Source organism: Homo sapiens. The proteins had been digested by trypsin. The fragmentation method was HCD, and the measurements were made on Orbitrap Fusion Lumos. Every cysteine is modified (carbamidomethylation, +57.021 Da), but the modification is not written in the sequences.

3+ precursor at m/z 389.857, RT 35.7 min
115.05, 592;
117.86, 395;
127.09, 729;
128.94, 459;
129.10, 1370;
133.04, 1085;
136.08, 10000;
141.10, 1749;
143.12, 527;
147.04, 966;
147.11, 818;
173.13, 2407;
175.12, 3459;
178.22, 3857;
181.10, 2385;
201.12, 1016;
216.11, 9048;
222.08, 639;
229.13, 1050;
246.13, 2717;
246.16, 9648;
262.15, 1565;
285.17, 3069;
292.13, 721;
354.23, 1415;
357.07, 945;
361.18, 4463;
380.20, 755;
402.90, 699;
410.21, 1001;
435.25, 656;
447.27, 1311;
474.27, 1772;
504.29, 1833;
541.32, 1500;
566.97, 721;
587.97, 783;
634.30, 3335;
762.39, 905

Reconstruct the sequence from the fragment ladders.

Precursor m/z = 389.857, charge = 3+, neutral mass = 1166.549 Da.

y series, read from the C-terminus, beginning at water plus a proton (19.018):
y1 175.12: +156.10 = R
y2 246.16: +71.04 = A
y3 361.18: +115.02 = D
y4 474.27: +113.09 = L/I
y5 634.30: +160.03 = C(+57.02)
Delta (MH+ - last y): 533.26 = a stretch that the mass alone does not identify

That gives {533.26}CLDAR; these steps do not settle the rest. Leu and Ile weigh the same, so both are written L.

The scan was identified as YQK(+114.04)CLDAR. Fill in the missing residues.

YQK(+114.04) weighs 533.260, for the gap of 533.26.
Whole peptide: calculated 1166.550 Da, measured 1166.549.

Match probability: 0.99
What each peak is: 133.04: immonium C(cam), 136.08: immonium Y, 175.12: y1, 181.10: y3^2+, 229.13: y2-NH3, 246.16: y2, 292.13: b2, 361.18: y3, 474.27: y4, 634.30: y5